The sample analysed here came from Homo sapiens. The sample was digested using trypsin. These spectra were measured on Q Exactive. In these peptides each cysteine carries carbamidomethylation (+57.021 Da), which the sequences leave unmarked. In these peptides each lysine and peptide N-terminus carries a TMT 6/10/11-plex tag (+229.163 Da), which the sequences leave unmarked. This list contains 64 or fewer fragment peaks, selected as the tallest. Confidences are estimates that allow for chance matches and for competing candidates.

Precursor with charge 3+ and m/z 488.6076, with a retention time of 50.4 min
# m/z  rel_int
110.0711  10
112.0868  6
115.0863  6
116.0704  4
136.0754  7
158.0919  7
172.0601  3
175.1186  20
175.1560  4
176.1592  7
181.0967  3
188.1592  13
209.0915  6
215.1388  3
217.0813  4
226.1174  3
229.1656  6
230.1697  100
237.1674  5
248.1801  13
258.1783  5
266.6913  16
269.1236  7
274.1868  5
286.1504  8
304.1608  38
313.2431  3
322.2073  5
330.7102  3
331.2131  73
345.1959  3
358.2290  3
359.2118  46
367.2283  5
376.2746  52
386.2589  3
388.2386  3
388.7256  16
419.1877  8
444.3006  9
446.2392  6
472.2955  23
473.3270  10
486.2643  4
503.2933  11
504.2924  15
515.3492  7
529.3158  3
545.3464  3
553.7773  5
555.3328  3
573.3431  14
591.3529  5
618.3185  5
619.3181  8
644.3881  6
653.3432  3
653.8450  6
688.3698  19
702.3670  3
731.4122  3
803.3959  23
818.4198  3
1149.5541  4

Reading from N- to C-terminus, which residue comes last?
K, that is, lysine.

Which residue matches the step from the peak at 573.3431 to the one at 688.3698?
Difference 115.0267, in line with asparagine (N) with deamidation (residue mass 115.0269).

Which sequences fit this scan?
- ELTN[Deamidated]DERK [very high]

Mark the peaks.
376.2746 [y1]; 266.6913 [y2(2+)]; 331.2131 [y3(2+)]; 388.7256 [y4(2+)]; 446.2392 [y5(2+)]; 359.2118 [b1]; 472.2955 [b2]; 573.3431 [b3]; 688.3698 [b4]; 803.3959 [b5]; 515.3492 [y2-NH3]; 258.1783 [y2-NH3(2+)]; 644.3881 [y3-NH3]; 322.2073 [y3-H2O(2+)]; 555.3328 [b3-H2O]; 444.3006 [a2]; 545.3464 [a3]; 215.1388 [internal LT]; 217.0813 [internal TN[Deamidated]]; 286.1504 [internal ER]; 112.0868 [imm(R-NH3)]; 230.1697 [whole tag]

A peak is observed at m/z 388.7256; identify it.
m/z 388.7256 = y4(2+); the last 4 residues (DERK), charge 2+.